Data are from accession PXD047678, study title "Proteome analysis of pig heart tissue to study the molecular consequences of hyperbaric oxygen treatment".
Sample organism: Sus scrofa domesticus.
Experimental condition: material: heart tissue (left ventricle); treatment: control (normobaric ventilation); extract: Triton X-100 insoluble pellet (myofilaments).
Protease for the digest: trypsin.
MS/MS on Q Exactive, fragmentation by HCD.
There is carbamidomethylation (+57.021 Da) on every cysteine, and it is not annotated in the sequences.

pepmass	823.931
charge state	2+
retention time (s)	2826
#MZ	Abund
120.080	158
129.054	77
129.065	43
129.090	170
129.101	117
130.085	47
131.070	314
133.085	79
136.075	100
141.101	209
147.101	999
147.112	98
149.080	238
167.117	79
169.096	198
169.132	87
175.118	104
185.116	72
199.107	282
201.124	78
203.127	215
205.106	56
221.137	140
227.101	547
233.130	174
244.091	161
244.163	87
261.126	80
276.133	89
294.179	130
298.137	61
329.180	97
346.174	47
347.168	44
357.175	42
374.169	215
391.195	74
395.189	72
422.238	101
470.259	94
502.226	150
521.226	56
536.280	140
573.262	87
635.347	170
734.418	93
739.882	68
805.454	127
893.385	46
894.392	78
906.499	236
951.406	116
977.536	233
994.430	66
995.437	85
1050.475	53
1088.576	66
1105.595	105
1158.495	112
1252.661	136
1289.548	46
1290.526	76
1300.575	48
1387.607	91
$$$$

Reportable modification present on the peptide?
Negative.

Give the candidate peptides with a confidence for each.
- PAPEFQATAVVNGAFK (firm, 99%)

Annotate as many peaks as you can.
147.112 (y1), 294.179 (y2), 422.238 (y4), 536.280 (y5), 635.347 (y6), 734.418 (y7), 805.454 (y8), 906.499 (y9), 977.536 (y10), 1105.595 (y11), 1252.661 (y12), 739.882 (y14^2+), 169.096 (b2), 395.189 (b4), 129.101 (y1-18), 130.085 (y1-17), 1088.576 (y11-17), 141.101 (a2), 276.133 (internal-GAF), 298.137 (internal-APE), 347.168 (internal-FQA), 374.169 (internal-PEF), 502.226 (internal-PEFQ), 573.262 (internal-PEFQA), 120.080 (imm(F))

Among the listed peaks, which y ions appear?
y1, y2, y4, y5, y6, y7, y8, y9, y10, y11, y12 and y14.

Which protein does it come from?
Peroxiredoxin-2 (A0A8D0VEF7), residues 11 to 26; number of other genes with the same peptide: 1.